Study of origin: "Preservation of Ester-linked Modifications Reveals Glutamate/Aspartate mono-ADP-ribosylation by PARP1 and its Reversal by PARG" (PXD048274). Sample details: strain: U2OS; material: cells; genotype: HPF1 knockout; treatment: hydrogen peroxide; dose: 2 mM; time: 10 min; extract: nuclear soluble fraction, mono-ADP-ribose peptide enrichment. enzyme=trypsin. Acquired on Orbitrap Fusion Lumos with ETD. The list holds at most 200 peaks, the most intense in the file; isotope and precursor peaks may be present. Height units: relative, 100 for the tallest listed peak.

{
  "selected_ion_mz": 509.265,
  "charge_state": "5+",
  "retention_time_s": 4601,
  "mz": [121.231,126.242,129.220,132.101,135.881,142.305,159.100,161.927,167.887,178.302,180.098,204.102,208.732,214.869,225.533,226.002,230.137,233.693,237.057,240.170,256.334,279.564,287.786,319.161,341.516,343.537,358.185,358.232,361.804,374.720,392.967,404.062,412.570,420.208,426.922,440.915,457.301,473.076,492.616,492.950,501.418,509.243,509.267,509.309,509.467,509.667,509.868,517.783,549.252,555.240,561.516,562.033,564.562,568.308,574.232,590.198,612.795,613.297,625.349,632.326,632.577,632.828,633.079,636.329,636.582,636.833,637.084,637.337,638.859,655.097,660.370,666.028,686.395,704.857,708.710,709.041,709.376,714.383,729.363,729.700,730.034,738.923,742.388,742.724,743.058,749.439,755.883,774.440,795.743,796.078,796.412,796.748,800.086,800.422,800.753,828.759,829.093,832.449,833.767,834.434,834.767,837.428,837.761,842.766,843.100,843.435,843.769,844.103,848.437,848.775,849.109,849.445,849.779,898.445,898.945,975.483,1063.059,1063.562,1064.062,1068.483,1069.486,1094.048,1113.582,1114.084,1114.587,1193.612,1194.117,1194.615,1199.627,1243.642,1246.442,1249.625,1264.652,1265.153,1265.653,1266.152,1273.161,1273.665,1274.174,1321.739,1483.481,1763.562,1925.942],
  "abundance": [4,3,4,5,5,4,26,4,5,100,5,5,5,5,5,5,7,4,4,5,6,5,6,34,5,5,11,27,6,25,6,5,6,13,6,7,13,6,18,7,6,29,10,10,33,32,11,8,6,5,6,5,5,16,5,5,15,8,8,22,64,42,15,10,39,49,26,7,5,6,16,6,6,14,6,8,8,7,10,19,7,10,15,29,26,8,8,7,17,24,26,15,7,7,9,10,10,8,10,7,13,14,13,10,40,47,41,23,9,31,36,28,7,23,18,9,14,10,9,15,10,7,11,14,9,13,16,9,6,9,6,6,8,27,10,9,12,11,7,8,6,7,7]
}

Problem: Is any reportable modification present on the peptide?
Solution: No, nothing to report.

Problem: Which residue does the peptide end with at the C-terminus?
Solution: R = arginine.

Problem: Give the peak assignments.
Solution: 159.100: z1, 230.137: z2, 319.161: c3, 358.232: z3, 374.720: z7++, 420.208: c4, 457.301: z4, 492.616: z14+++, 492.950: z14+++ isotope, 509.267: parent^5, 517.783: z10++, 549.252: c5, 568.308: z11++, 612.795: c11++, 613.297: c11++ isotope, 636.329: parent++++, 660.370: z13++, 704.857: c13++, 708.710: z20+++, 709.041: z20+++ isotope, 709.376: z20+++ 2nd isotope, 729.363: c21+++, 729.700: c21+++ isotope, 730.034: c21+++ 2nd isotope, 742.388: z21+++, 742.724: z21+++ isotope, 743.058: z21+++ 2nd isotope, 749.439: z7+H, 795.743: c23+++, 796.078: c23+++ isotope, 796.412: c23+++ 2nd isotope, 796.748: c23+++ 3rd isotope, 898.445: c17++, 898.945: c17++ isotope, 975.483: c19++, 1068.483: c10, 1069.486: c10 isotope

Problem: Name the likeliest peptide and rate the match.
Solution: EATTEFSVDARALTQTGGPHVKAR
Chance of being right: 0.99

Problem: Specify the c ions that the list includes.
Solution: c3, c4, c5, c10, c11, c13, c17, c19, c21 and c23.

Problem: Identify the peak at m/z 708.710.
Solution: The identity of the m/z 708.710 peak is z20+++: the last 20 residues (EFSVDARALTQTGGPHVKAR), charge 3+.

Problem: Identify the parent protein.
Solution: Filamin-A (FLNA, P21333), residues 1273 to 1296.